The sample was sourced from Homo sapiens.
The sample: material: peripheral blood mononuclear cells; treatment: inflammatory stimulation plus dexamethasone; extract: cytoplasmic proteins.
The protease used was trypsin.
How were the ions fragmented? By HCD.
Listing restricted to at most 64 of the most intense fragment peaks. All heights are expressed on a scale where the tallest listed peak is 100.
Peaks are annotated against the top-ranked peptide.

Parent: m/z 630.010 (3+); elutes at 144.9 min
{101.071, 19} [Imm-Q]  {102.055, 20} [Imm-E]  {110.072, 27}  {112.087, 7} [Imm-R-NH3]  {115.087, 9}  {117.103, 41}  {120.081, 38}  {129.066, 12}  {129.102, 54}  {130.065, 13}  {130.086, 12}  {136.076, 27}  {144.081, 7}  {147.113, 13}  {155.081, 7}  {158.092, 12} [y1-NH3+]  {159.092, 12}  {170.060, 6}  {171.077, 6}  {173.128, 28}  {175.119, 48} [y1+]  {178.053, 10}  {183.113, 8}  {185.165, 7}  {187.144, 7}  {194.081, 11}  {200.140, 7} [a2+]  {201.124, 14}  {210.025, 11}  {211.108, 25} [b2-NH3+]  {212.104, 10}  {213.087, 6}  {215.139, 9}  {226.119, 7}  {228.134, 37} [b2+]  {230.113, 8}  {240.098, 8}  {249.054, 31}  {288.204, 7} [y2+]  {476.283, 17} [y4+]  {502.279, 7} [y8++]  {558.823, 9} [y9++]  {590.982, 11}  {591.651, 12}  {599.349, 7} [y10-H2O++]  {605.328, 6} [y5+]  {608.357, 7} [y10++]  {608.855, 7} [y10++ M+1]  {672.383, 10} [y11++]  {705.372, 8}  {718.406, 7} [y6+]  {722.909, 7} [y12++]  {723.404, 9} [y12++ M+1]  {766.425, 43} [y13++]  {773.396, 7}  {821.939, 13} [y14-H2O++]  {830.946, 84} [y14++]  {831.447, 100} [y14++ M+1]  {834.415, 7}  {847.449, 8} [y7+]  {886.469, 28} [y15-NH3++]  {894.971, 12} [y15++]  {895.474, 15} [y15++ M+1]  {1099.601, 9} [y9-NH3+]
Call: VQESTQVLRELETSLR
Match confidence: confident
Modified residues: none
Formula: C79H138N24O29
Observed mass: 1887.008 Da
Residues the ladder does not order: T13-S14